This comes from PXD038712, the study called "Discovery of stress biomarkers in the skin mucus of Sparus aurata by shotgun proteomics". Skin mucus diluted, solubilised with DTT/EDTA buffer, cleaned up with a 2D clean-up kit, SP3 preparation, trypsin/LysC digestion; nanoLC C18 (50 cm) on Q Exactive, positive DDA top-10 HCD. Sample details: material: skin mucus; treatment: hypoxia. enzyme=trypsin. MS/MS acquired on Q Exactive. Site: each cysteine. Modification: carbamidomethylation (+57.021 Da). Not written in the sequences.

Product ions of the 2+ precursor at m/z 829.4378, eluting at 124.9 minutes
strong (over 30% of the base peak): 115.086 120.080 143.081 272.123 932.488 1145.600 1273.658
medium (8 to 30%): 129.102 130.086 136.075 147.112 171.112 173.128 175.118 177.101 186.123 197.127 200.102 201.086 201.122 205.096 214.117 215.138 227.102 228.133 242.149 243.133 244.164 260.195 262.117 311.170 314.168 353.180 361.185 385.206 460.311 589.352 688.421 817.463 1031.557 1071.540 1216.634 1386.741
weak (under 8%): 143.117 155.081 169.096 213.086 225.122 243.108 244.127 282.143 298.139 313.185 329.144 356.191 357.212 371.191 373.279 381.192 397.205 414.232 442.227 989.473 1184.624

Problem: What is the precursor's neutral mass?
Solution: It comes to 1656.861 Da, via (m/z − 1.00728) × 2.

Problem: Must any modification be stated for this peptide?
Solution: None to report.

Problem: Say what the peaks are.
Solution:
mz,ion
147.11,y1 +K
260.20,y2 +I
373.28,y3 +L
460.31,y4 +S
589.35,y5 +E
688.42,y6 +V
817.46,y7 +E
932.49,y8 +D
1031.56,y9 +V
1145.60,y10 +N
1216.63,y11 +A
1273.66,y12 +G
1386.74,y13 +L
143.08,b2 +AA
272.12,b3 +E
385.21,b4 +L
442.23,b5 +G
129.10,y1-H2O
130.09,y1-NH3
115.09,a2
244.13,a3
357.21,a4
414.23,a5
143.12,int LG-CO
171.11,int LG
173.13,int SL-CO
186.12,int NV-CO
201.09,int AE
201.12,int SL
214.12,int NV
215.14,int EL-CO
225.12,int EL-H2O
242.15,int LGA
243.11,int GAN
243.13,int EL
314.17,int AEL
329.14,int NVD
356.19,int LGAN
371.19,int AELG

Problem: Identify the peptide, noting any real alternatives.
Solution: AAELGANVDEVESLIK - 99%

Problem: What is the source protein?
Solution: Spectrin beta chain (SPTBN2, A0A671YL46), residues 2044 to 2059.

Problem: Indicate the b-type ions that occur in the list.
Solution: b2, b3, b4 and b5.

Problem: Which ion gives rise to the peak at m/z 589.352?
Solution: Peak at m/z 589.352, assigned y5: the last 5 residues (ESLIK), charge 1+.

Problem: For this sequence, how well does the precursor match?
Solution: The calculated value is m/z 829.4358, and the resulting error is +2.4 ppm.